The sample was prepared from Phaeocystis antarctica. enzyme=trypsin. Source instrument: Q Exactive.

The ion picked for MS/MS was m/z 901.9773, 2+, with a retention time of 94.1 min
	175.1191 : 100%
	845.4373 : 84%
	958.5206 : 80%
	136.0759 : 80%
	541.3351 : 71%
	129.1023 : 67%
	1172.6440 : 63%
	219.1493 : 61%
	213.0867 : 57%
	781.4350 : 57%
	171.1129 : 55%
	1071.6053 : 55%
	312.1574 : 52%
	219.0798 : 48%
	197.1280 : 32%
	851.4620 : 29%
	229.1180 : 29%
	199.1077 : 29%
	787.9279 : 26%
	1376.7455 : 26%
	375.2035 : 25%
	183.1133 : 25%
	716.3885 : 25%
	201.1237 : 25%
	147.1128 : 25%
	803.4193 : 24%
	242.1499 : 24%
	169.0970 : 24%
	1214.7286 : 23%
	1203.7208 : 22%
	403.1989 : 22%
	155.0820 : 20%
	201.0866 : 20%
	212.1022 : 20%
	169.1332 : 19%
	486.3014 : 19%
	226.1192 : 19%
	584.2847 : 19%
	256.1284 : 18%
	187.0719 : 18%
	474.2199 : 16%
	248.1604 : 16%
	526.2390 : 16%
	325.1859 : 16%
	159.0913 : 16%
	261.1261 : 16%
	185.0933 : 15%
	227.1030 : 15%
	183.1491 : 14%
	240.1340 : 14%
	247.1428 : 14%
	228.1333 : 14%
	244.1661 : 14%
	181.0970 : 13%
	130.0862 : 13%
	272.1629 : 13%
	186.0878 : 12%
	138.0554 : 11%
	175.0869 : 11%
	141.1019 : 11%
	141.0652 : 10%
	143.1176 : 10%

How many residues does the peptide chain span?
The peptide is 16 residues long.

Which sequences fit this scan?
EVPTGFTLLEETPTLR
Reliability: 0.90

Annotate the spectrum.
175.1191 (y1), 201.1237 (a2), 229.1180 (b2), 256.1284 (int. PTG), 403.1989 (int. PTGF), 486.3014 (y4), 716.3885 (y6), 787.9279 (y14²⁺), 845.4373 (b8), 958.5206 (b9), 1071.6053 (y9), 1172.6440 (y10), 1376.7455 (y12)

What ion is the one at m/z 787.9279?
Ion y14²⁺ is the peak at m/z 787.9279: the last 14 residues (PTGFTLLEETPTLR), charge 2+.

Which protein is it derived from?
Uncharacterized protein (PANT1444_LOCUS13363, A0A7S0HQT4), residues 358 to 373.